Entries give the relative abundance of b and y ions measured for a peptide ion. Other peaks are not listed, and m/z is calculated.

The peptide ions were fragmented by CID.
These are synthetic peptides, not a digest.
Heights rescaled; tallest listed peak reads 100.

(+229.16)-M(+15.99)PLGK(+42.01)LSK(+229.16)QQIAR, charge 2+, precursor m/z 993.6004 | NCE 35
• 359.240: 3 (y_3+)
• 377.206: 12 (b_1+)
• 474.258: 1 (b_2+)
• 487.299: 5 (y_4+)
• 530.327: 1 (y_7++)
• 587.342: 4 (b_3+)
• 615.357: 7 (y_5+)
• 644.364: 4 (b_4+)
• 671.922: 2 (y_9++)
• 700.433: 4 (y_10++)
• 750.455: 9 (b_9++)
• 756.975: 2 (y_11++)
• 805.501: 100 (y_12++)
• 814.469: 10 (b_5+)
• 871.026: 6 (b_11++)
• 906.544: 8 (b_12++)
• 927.553: 11 (b_6+)
• 972.615: 7 (y_6+)
• 1014.586: 1 (b_7+)
• 1059.647: 19 (y_7+)
• 1172.731: 14 (y_8+)
• 1342.837: 5 (y_9+)
• 1371.843: 2 (b_8+)
• 1399.858: 13 (y_10+)
• 1499.902: 1 (b_9+)
• 1512.942: 2 (y_11+)
• 1609.995: 50 (y_12+)
• 1627.961: 2 (b_10+)
• 1741.045: 3 (b_11+)
• 1812.082: 5 (b_12+)

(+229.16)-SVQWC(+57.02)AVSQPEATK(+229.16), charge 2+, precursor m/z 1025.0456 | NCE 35
• 317.202: 4 (b_1+)
• 376.276: 10 (y_1+)
• 416.271: 9 (b_2+)
• 477.323: 10 (y_2+)
• 544.329: 24 (b_3+)
• 544.811: 4 (y_8++)
• 548.361: 19 (y_3+)
• 677.403: 3 (y_4+)
• 730.409: 16 (b_4+)
• 774.456: 100 (y_5+)
• 890.439: 23 (b_5+)
• 902.514: 8 (y_6+)
• 961.476: 38 (b_6+)
• 989.547: 56 (y_7+)
• 1060.545: 47 (b_7+)
• 1088.615: 17 (y_8+)
• 1147.577: 18 (b_8+)
• 1159.652: 17 (y_9+)
• 1275.635: 36 (b_9+)
• 1319.683: 21 (y_10+)
• 1501.731: 8 (b_11+)
• 1505.762: 14 (y_11+)
• 1572.768: 4 (b_12+)
• 1633.821: 7 (y_12+)
• 1673.815: 4 (b_13+)
• 1732.889: 3 (y_13+)

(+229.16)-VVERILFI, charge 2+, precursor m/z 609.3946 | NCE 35
• 279.170: 16 (y_2+)
• 329.239: 25 (b_1+)
• 357.229: 43 (b_4++)
• 392.254: 2 (y_3+)
• 413.771: 20 (b_5++)
• 428.307: 19 (b_2+)
• 470.313: 51 (b_6++)
• 543.847: 100 (b_7++)
• 557.350: 32 (b_3+)
• 661.440: 28 (y_5+)
• 713.451: 4 (b_4+)
• 790.482: 12 (y_6+)
• 826.535: 3 (b_5+)
• 889.551: 49 (y_7+)
• 939.619: 12 (b_6+)
• 1086.687: 3 (b_7+)

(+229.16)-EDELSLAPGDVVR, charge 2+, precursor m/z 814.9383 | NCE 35
• 274.187: 1 (y_2+)
• 359.213: 12 (b_1+)
• 373.256: 45 (y_3+)
• 474.240: 64 (b_2+)
• 488.283: 3 (y_4+)
• 545.304: 3 (y_5+)
• 603.282: 40 (b_3+)
• 642.357: 51 (y_6+)
• 713.394: 33 (y_7+)
• 716.366: 29 (b_4+)
• 803.398: 20 (b_5+)
• 826.478: 13 (y_8+)
• 913.510: 35 (y_9+)
• 916.482: 43 (b_6+)
• 987.520: 100 (b_7+)
• 1026.594: 34 (y_10+)
• 1084.572: 1 (b_8+)
• 1141.594: 2 (b_9+)
• 1155.637: 52 (y_11+)
• 1256.621: 39 (b_10+)
• 1270.664: 16 (y_12+)
• 1355.689: 5 (b_11+)
• 1454.758: 9 (b_12+)

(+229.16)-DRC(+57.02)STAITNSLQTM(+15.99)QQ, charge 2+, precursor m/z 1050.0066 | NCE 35
• 345.197: 18 (b_1+)
• 788.901: 36 (b_12++)
• 839.425: 36 (b_13++)
• 912.943: 27 (b_14++)
• 920.446: 27 (b_6+)
• 976.972: 100 (b_15++)
• 1033.530: 64 (b_7+)
• 1134.578: 18 (b_8+)
• 1248.620: 27 (b_9+)
• 1335.652: 9 (b_10+)
• 1448.736: 27 (b_11+)
• 1576.795: 27 (b_12+)
• 1754.816: 18 (y_15+)

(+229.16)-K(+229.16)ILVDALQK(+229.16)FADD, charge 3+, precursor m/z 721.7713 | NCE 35
• 294.218: 4 (b_1++)
• 350.760: 11 (b_2++)
• 407.302: 22 (b_3++)
• 456.836: 16 (b_4++)
• 467.177: 2 (y_4+)
• 476.750: 1 (y_6++)
• 514.349: 100 (b_5++)
• 533.293: 1 (y_7++)
• 549.868: 28 (b_6++)
• 568.811: 1 (y_8++)
• 587.428: 4 (b_1+)
• 606.410: 40 (b_7++)
• 626.325: 6 (y_9++)
• 670.439: 30 (b_8++)
• 675.859: 6 (y_10++)
• 700.512: 21 (b_2+)
• 813.596: 4 (b_3+)
• 824.435: 15 (y_5+)
• 849.068: 21 (b_9++)
• 912.665: 5 (b_4+)
• 922.602: 4 (b_10++)
• 952.494: 12 (y_6+)
• 958.121: 2 (b_11++)
• 1027.692: 5 (b_5+)
• 1065.578: 5 (y_7+)
• 1098.729: 4 (b_6+)
• 1136.615: 16 (y_8+)
• 1211.813: 5 (b_7+)
• 1251.642: 4 (y_9+)
• 1350.710: 4 (y_10+)